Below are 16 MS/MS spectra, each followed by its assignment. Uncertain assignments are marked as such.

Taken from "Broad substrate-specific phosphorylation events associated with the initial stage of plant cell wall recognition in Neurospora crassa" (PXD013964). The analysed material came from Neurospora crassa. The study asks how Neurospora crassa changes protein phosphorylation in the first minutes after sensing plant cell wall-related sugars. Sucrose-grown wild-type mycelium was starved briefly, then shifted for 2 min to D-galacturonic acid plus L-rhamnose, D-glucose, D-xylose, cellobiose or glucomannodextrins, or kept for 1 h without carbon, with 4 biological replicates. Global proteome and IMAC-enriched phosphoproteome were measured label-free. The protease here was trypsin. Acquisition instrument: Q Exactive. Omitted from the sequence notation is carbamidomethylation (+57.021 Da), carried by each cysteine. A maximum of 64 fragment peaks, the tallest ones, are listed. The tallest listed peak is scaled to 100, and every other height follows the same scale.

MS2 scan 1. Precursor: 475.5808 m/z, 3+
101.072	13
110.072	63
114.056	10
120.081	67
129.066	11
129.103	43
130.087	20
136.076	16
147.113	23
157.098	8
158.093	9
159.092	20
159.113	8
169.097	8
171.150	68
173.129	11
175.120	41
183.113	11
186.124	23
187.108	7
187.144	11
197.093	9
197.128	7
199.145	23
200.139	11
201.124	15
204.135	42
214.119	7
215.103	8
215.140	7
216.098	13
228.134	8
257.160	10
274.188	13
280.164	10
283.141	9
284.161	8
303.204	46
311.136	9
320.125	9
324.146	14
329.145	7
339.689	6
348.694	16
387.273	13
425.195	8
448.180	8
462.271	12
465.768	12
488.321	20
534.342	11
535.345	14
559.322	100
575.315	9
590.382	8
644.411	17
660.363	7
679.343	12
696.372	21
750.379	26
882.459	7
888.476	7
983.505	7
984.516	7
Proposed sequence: [+42.0106]-ATNITWHPSLSR
Confidence: 0.99
Source protein: Adenylyl-sulfate kinase (NCU09896, Q7S203)
Interpreted peaks: 175.12 [y1], 462.27 [y4], 559.32 [y5], 280.16 [y5^2], 696.37 [y6], 348.69 [y6^2], 882.46 [y7], 983.51 [y8], 114.06 [b1], 215.10 [b2], 329.15 [b3], 158.09 [y1-NH3], 679.34 [y6-NH3], 339.69 [y6-H2O^2], 197.09 [b2-H2O], 311.14 [b3-H2O], 187.11 [a2], 425.20 [internal TWH], 110.07 [imm(H)], 159.09 [imm(W)], 984.52 [y8 M+1]

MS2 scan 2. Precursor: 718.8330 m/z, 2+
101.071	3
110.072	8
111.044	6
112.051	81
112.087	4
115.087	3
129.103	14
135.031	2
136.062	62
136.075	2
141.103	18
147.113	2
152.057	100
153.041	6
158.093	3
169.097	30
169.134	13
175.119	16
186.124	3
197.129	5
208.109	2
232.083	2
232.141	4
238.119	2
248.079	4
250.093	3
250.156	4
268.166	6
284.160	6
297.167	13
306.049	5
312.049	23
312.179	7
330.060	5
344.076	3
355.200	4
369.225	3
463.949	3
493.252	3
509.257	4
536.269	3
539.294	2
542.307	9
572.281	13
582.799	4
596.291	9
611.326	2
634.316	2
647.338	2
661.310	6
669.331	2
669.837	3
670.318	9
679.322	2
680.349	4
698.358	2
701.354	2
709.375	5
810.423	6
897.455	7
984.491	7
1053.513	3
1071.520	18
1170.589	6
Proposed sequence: APVSSSTLSQS[+79.9663]HR
Confidence: 0.65
Next best: APVSSSTLS[+79.9663]QSHR - 0.30
Same sequence; the site is what is uncertain.
Source protein: DUF803 domain membrane protein (NCU06218, Q7SBA5)
Interpreted peaks for the leading candidate: 175.12 [y1], 312.18 [y2], 169.10 [b2], 268.17 [b3], 355.20 [b4], 158.09 [y1-NH3], 509.26 [y4-H3PO4], 596.29 [y5-H3PO4], 709.38 [y6-H3PO4], 810.42 [y7-H3PO4], 897.46 [y8-H3PO4], 984.49 [y9-H3PO4], 1071.52 [y10-H3PO4], 536.27 [y10-H3PO4^2], 1170.59 [y11-H3PO4], 634.32 [y12-H3PO4^2], 250.16 [b3-H2O], 141.10 [a2], 669.84 [prec-H3PO4^2], 284.16 [internal PVS], 101.07 [imm(Q)], 110.07 [imm(H)], 112.09 [imm(R-NH3)]

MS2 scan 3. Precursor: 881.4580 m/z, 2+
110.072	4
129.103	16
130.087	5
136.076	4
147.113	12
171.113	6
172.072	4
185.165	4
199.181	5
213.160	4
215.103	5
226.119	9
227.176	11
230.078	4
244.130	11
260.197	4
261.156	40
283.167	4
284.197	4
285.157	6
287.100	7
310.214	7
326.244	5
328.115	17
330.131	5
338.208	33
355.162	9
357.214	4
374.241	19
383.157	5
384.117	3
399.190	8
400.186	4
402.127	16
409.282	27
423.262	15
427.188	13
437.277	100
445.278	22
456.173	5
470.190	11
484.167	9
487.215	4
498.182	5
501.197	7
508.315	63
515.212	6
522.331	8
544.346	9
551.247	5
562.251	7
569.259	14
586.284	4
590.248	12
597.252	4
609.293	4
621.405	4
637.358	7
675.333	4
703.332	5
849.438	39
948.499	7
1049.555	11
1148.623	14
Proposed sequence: VDDNGIVTVPDDVYLK
Confidence: 0.90
Source protein: Acetyl-CoA carboxylase (NCU08535, Q7SBL5)
Interpreted peaks: 147.11 [y1], 260.20 [y2], 423.26 [y3], 522.33 [y4], 637.36 [y5], 849.44 [y7], 948.50 [y8], 1049.56 [y9], 1148.62 [y10], 215.10 [b2], 330.13 [b3], 501.20 [b5], 129.10 [y1-H2O], 130.09 [y1-NH3], 484.17 [b5-NH3], 597.25 [b6-NH3], 285.16 [internal NGI], 287.10 [internal DNG], 328.12 [internal PDD], 400.19 [internal DNGI], 402.13 [internal DDNG], 590.25 [internal PDDVY], 703.33 [internal PDDVYL], 136.08 [imm(Y)]

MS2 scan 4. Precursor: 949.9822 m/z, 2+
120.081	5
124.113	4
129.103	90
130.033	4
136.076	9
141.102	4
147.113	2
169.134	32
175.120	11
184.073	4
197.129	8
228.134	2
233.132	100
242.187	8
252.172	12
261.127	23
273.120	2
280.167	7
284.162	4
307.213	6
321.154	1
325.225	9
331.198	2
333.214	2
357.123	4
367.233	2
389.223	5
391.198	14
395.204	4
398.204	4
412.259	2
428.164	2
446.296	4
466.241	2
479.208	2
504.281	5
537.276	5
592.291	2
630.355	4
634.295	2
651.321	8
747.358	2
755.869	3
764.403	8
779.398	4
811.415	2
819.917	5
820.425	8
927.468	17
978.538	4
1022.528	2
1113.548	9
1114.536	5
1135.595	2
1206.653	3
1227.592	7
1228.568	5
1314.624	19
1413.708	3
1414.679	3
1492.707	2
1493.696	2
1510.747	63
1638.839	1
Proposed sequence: M[+15.9949]LKPVSNWYINAAGYR
Confidence: 0.99
Source protein: Cytochrome b-c1 complex subunit 7 (qcr7, Q871K1)
Interpreted peaks: 175.12 [y1], 395.20 [y3], 466.24 [y4], 537.28 [y5], 651.32 [y6], 764.40 [y7], 927.47 [y8], 1113.55 [y9], 1227.59 [y10], 1314.62 [y11], 1510.75 [y13], 755.87 [y13^2], 1638.84 [y14], 819.92 [y14^2], 261.13 [b2], 389.22 [b3], 321.15 [y2-NH3], 634.30 [y6-NH3], 747.36 [y13-NH3^2], 811.42 [y14-NH3^2], 197.13 [b2-CH4SO], 325.23 [b3-CH4SO], 233.13 [a2], 228.13 [internal IN], 242.19 [internal LK], 284.16 [internal PVS], 391.20 [internal YIN], 398.20 [internal PVSN], 412.26 [internal KPVS], 136.08 [imm(Y)], 820.43 [y14^2 M+1]

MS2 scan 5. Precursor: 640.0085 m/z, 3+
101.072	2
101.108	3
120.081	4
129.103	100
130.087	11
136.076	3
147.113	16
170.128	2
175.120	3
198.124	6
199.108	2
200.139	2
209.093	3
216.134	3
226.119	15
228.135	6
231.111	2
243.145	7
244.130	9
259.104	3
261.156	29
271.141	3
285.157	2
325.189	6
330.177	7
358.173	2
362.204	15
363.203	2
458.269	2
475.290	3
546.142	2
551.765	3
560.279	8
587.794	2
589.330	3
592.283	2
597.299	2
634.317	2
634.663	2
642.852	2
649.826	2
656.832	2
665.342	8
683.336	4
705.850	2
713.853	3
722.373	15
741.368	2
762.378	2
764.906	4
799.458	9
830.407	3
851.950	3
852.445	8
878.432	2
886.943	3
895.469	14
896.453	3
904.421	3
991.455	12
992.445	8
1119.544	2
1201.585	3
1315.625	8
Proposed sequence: KSGGGVQFSRDPLNLTNK
Confidence: 0.99
Source protein: Ribosomal eL28/Mak16 domain-containing protein (NCU06210, Q7SBB3)
Interpreted peaks: 147.11 [y1], 261.16 [y2], 362.20 [y3], 475.29 [y4], 589.33 [y5], 799.46 [y7], 851.95 [y16^2], 895.47 [y17^2], 216.13 [b2], 330.18 [b4], 1119.54 [b11], 560.28 [b11^2], 665.34 [b13^2], 722.37 [b14^2], 129.10 [y1-H2O], 130.09 [y1-NH3], 243.15 [y2-H2O], 244.13 [y2-NH3], 458.27 [y4-NH3], 886.94 [y17-NH3^2], 198.12 [b2-H2O], 199.11 [b2-NH3], 597.30 [b7-NH3], 830.41 [b9-H2O], 551.77 [b11-NH3^2], 656.83 [b13-NH3^2], 713.85 [b14-NH3^2], 101.11 [a1], 200.14 [internal VQ-CO], 228.14 [internal VQ], 259.10 [internal SGGG], 271.14 [internal GGGV], 285.16 [internal GVQ], 325.19 [internal PLN], 101.07 [imm(Q)], 120.08 [imm(F)]

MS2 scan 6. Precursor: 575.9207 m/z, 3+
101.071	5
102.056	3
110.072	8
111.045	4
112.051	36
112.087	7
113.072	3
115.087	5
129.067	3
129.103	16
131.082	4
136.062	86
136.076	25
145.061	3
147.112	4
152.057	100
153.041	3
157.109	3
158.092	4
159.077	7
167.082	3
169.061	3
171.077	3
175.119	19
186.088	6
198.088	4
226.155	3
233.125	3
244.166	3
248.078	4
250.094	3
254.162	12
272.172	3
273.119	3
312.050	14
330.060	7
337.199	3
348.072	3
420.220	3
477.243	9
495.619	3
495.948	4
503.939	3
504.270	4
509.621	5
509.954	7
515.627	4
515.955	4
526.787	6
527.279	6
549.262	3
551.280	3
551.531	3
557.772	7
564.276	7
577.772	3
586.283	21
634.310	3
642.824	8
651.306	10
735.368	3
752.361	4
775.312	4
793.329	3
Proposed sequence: RPTTTSSY[+79.9663]TSSGSASR
Confidence: 0.25
Next best: RPT[+79.9663]TTSSYTSSGSASR - 0.15; RPTTTSS[+79.9663]YTSSGSASR - 0.15; RPTTTS[+79.9663]SYTSSGSASR - 0.15
Same sequence; the site is what is uncertain.
Interpreted peaks for the leading candidate: 175.12 [y1], 420.22 [y4], 477.24 [y5], 564.28 [y6], 651.31 [y7], 752.36 [y8], 254.16 [b2], 157.11 [y1-H2O], 158.09 [y1-NH3], 337.20 [b3-H2O], 112.09 [imm(R-NH3)], 136.08 [imm(Y)]

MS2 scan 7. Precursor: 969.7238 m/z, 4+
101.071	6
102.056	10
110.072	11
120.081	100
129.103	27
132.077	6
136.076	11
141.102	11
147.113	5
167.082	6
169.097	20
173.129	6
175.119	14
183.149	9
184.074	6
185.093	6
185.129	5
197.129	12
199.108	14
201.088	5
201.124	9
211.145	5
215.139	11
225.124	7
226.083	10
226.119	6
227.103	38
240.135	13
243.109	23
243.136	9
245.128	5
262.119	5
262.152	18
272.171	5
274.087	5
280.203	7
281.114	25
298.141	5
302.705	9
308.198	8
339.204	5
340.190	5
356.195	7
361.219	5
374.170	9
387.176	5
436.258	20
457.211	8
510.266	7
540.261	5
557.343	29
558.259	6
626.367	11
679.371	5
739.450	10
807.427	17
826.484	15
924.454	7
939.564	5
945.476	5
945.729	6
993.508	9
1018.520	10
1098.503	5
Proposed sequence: ELEPPIQPMITDPELAENFAPEFTELSLS[+79.9663]PVVSR
Confidence: 0.90
Source protein: Serine/threonine-protein kinase psk1 (stk-11, V5IPI0)
Interpreted peaks: 175.12 [y1], 262.15 [y2], 361.22 [y3], 557.34 [y5], 924.45 [y8], 243.14 [b2], 679.37 [b6], 807.43 [b7], 245.13 [y2-NH3], 626.37 [y6-H3PO4], 739.45 [y7-H3PO4], 826.48 [y8-H3PO4], 939.56 [y9-H3PO4], 510.27 [y9-H2O^2], 225.12 [b2-H2O], 102.06 [a1], 215.14 [a2], 298.14 [internal APE], 308.20 [internal PPI], 339.20 [internal PIQ], 340.19 [internal LEP], 374.17 [internal PEF], 436.26 [internal PPIQ], 558.26 [internal PMITD], 101.07 [imm(Q)], 120.08 [imm(F)]

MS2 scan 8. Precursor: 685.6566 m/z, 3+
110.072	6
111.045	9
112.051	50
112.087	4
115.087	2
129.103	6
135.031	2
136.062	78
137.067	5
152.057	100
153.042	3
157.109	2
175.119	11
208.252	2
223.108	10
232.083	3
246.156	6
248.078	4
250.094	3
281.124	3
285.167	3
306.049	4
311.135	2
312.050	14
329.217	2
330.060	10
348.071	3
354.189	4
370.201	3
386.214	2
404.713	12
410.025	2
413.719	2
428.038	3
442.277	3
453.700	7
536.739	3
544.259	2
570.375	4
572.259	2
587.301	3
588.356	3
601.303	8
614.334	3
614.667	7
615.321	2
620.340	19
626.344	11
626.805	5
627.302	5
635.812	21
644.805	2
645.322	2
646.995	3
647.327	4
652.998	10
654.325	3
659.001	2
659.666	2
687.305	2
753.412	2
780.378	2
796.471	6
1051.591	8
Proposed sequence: RQS[+79.9663]ASARS[+79.9663]PSAPEKPAVR
Confidence: 0.85
Source protein: non-specific serine/threonine protein kinase (cdc15, Q1K7U1)
Interpreted peaks: 175.12 [y1], 442.28 [y4], 570.38 [y5], 796.47 [y7], 1051.59 [y10], 285.17 [b2], 157.11 [y1-H2O], 753.41 [y15-H3PO4^2], 354.19 [b3-H3PO4], 370.20 [b7-H3PO4^2], 453.70 [b8-H3PO4^2], 653.00 [prec-H3PO4^3], 112.09 [imm(R-NH3)]

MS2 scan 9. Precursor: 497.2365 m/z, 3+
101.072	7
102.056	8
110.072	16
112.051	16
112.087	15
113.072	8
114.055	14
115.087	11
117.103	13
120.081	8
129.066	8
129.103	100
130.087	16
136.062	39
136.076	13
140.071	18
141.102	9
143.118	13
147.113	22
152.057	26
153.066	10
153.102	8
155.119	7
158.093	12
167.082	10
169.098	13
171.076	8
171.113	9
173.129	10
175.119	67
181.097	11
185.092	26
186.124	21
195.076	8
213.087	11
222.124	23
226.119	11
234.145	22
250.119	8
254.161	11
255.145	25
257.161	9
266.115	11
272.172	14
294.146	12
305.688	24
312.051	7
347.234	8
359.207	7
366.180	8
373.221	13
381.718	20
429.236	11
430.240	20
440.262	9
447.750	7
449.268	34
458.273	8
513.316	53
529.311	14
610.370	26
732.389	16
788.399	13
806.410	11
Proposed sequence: ETVAGKSS[+79.9663]MTALSK
Confidence: 0.30
Next best: ETVAGKS[+79.9663]SMTALSK - 0.25; ET[+79.9663]VAGKSSMTALSK - 0.20; ETVAGKSSMT[+79.9663]ALSK - 0.15
Same sequence; the site is what is uncertain.
Source protein: Elongation factor 2 (cot-3, Q96X45)
Interpreted peaks for the leading candidate: 147.11 [y1], 234.15 [y2], 347.23 [y3], 129.10 [y1-H2O], 130.09 [y1-NH3], 806.41 [y8-H3PO4], 213.09 [b2-H2O], 102.06 [a1]

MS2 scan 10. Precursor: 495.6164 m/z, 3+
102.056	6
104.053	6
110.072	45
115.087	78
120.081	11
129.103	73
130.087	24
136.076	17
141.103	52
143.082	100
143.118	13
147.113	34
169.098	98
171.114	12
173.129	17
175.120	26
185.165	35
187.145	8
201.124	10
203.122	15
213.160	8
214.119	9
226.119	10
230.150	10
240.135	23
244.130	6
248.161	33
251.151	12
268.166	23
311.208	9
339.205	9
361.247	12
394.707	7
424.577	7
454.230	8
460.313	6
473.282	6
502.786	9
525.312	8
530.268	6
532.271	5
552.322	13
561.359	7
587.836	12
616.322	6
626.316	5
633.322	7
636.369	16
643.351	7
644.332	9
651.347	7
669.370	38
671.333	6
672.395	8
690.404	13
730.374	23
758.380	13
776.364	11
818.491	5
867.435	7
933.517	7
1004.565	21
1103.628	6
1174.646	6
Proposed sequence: AAAPAVADKETVLTK
Confidence: 0.99
Source protein: Histone H1 (hH1, Q8J0U2)
Interpreted peaks: 147.11 [y1], 248.16 [y2], 361.25 [y3], 460.31 [y4], 561.36 [y5], 690.40 [y6], 818.49 [y7], 933.52 [y8], 1004.57 [y9], 502.79 [y9^2], 1103.63 [y10], 1174.65 [y11], 587.84 [y11^2], 636.37 [y12^2], 424.58 [y12^3], 143.08 [b2], 214.12 [b3], 552.32 [b7], 129.10 [y1-H2O], 130.09 [y1-NH3], 230.15 [y2-H2O], 672.40 [y6-H2O], 454.23 [b10-NH3^2], 115.09 [a2], 240.14 [internal AAP], 268.17 [internal PAV], 339.21 [internal APAV], 102.06 [imm(E)]

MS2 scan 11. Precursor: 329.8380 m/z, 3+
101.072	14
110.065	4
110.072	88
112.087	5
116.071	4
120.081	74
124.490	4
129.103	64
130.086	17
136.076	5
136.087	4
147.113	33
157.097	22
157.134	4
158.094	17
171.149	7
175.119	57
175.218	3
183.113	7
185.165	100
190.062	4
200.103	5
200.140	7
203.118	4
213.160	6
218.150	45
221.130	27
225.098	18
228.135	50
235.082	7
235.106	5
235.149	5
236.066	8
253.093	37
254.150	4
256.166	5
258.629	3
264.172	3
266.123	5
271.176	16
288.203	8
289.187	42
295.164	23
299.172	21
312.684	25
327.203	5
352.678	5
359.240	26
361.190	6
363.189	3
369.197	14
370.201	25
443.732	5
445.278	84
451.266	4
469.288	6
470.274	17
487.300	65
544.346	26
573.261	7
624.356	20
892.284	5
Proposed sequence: TFDHQALR
Confidence: 0.99
Source protein: Cytochrome c1, heme protein, mitochondrial (cyt-1, P07142)
Interpreted peaks: 175.12 [y1], 288.20 [y2], 359.24 [y3], 487.30 [y4], 624.36 [y5], 312.68 [y5^2], 370.20 [y6^2], 443.73 [y7^2], 158.09 [y1-NH3], 271.18 [y2-NH3], 469.29 [y4-H2O], 470.27 [y4-NH3], 361.19 [y6-H2O^2], 221.13 [a2], 101.07 [imm(Q)], 110.07 [imm(H)], 112.09 [imm(R-NH3)], 120.08 [imm(F)]

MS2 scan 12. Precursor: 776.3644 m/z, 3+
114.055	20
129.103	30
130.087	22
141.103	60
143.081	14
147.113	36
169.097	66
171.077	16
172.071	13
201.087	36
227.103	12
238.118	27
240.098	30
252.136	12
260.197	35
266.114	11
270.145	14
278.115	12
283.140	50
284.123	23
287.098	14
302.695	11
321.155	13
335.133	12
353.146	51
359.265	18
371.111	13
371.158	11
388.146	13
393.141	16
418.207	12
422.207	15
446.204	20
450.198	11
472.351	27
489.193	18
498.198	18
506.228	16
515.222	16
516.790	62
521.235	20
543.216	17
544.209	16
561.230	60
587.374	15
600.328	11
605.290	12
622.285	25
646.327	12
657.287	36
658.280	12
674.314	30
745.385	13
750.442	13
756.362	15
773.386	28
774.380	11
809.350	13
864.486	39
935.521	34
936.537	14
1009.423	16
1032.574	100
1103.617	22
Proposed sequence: [+42.0106]-ASTS[+79.9663]PATTNGDVAPANYDLVLK
Confidence: 0.55
Next best: [+42.0106]-AST[+79.9663]SPATTNGDVAPANYDLVLK - 0.20; [+42.0106]-ASTSPAT[+79.9663]TNGDVAPANYDLVLK - 0.10; [+42.0106]-ASTSPATT[+79.9663]NGDVAPANYDLVLK - 0.10
Same sequence; the site is what is uncertain.
Source protein: Eukaryotic translation initiation factor 3 subunit E (int-6, Q7S519)
Interpreted peaks for the leading candidate: 147.11 [y1], 260.20 [y2], 359.27 [y3], 472.35 [y4], 587.37 [y5], 750.44 [y6], 864.49 [y7], 935.52 [y8], 1032.57 [y9], 516.79 [y9^2], 1103.62 [y10], 114.06 [b1], 201.09 [b2], 129.10 [y1-H2O], 130.09 [y1-NH3], 284.12 [b3-H2O], 371.16 [b4-H3PO4], 252.14 [internal PAT-H2O], 270.15 [internal PAT], 283.14 [internal PAN], 287.10 [internal NGD], 388.15 [internal TNGD], 393.14 [internal NYD], 446.20 [internal PANY], 506.23 [internal NYDL], 561.23 [internal PANYD], 674.31 [internal PANYDL]

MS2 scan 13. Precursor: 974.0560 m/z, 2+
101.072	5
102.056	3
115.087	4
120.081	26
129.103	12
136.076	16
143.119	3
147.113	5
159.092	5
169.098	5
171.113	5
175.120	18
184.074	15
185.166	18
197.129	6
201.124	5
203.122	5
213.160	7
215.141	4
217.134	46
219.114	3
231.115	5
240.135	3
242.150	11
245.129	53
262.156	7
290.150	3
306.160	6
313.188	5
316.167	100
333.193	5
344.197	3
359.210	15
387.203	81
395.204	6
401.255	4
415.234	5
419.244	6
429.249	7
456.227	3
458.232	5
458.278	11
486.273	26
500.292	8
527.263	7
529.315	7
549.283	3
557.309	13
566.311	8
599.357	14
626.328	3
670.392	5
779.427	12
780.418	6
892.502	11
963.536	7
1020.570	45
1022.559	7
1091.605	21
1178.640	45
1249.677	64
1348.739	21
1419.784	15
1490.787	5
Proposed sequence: LVPFAAVASAGALNVFLMR
Confidence: 0.90
Source protein: Sidoreflexin (NCU00227, Q7RZY4)
Interpreted peaks: 175.12 [y1], 306.16 [y2], 419.24 [y3], 566.31 [y4], 779.43 [y6], 892.50 [y7], 963.54 [y8], 1020.57 [y9], 1091.61 [y10], 1178.64 [y11], 1249.68 [y12], 1348.74 [y13], 1419.78 [y14], 213.16 [b2], 599.36 [b6], 549.28 [y4-NH3], 185.17 [a2], 242.15 [internal AAV], 290.15 [internal FAA], 313.19 [internal AAVA], 316.17 [internal PFA], 344.20 [internal VPF], 387.20 [internal PFAA], 415.23 [internal VPFA], 486.27 [internal PFAAV], 557.31 [internal PFAAVA], 120.08 [imm(F)]

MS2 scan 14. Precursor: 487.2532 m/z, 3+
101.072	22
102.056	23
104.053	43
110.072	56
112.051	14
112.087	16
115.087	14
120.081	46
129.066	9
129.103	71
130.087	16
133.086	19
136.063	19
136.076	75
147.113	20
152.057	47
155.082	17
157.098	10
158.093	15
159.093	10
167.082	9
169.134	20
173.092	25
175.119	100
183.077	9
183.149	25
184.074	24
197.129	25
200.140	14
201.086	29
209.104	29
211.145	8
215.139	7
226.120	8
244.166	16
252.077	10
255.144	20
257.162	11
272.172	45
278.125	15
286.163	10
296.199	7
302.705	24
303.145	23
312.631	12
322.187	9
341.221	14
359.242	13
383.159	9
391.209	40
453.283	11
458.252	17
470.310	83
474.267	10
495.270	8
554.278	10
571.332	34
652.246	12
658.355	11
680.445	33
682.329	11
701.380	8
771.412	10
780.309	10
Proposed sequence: HAS[+79.9663]LYQPLPVVR
Confidence: 0.98
Source protein: non-specific serine/threonine protein kinase (pod-6, V5IQR8)
Interpreted peaks: 175.12 [y1], 470.31 [y4], 680.45 [y6], 209.10 [b2], 652.25 [b5], 780.31 [b6], 158.09 [y1-NH3], 257.16 [y2-NH3], 453.28 [y4-NH3], 278.13 [b3-H3PO4], 391.21 [b4-H3PO4], 554.28 [b5-H3PO4], 682.33 [b6-H3PO4], 495.27 [b9-H3PO4^2], 296.20 [internal PVV], 101.07 [imm(Q)], 110.07 [imm(H)], 112.09 [imm(R-NH3)], 136.08 [imm(Y)]

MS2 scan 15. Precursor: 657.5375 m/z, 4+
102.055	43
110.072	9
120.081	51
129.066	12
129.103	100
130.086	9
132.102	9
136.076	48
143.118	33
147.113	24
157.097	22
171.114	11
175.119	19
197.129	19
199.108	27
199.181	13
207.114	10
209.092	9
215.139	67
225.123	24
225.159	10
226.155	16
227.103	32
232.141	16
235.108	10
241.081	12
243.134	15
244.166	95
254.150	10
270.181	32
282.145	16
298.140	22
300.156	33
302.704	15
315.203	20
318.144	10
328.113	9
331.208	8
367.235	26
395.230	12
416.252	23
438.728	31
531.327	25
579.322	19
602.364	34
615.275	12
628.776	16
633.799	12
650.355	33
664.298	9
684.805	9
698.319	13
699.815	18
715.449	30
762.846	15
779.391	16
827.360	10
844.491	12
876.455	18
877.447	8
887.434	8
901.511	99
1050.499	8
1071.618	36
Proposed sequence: GVLLDDHHYFS[+79.9663]EEEPEAYTAPK
Confidence: 0.99
Source protein: Pre-rRNA processing protein Tsr1 (NCU01503, Q1K5K8)
Interpreted peaks: 147.11 [y1], 244.17 [y2], 315.20 [y3], 416.25 [y4], 579.32 [y5], 650.36 [y6], 779.39 [y7], 876.46 [y8], 438.73 [y8^2], 157.10 [b2], 270.18 [b3], 887.43 [b8], 1050.50 [b9], 130.09 [y1-NH3], 226.16 [y2-H2O], 633.80 [b11-H3PO4^2], 698.32 [b12-H3PO4^2], 762.85 [b13-H3PO4^2], 827.36 [b14-H3PO4^2], 129.10 [a2], 199.11 [internal EP-CO], 207.11 [internal AY-CO], 209.09 [internal EP-H2O], 227.10 [internal EP], 235.11 [internal AY], 298.14 [internal PEA], 102.06 [imm(E)], 110.07 [imm(H)], 120.08 [imm(F)], 136.08 [imm(Y)]

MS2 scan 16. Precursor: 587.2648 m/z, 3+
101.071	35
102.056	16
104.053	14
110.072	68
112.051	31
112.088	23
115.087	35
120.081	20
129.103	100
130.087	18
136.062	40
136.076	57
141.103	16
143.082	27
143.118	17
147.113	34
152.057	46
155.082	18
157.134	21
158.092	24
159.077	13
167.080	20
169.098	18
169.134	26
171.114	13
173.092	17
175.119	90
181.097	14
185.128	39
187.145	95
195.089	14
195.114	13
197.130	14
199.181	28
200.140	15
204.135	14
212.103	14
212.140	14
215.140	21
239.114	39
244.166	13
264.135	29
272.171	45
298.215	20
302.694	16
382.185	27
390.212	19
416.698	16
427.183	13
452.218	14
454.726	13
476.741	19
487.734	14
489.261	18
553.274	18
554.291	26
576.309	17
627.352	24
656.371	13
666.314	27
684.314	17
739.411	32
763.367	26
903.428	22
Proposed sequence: GTS[+79.9663]ATRVPPEMYGSAR
Confidence: 0.70
Next best: GTSAT[+79.9663]RVPPEMYGSAR - 0.10; GT[+79.9663]SATRVPPEMYGSAR - 0.05
Same sequence; the site is what is uncertain.
Source protein: J domain-containing protein (NCU04145, Q1K7L2)
Interpreted peaks for the leading candidate: 175.12 [y1], 390.21 [y4], 553.27 [y5], 684.31 [y6], 159.08 [b2], 158.09 [y1-NH3], 102.06 [imm(E)], 104.05 [imm(M)], 112.09 [imm(R-NH3)], 136.08 [imm(Y)]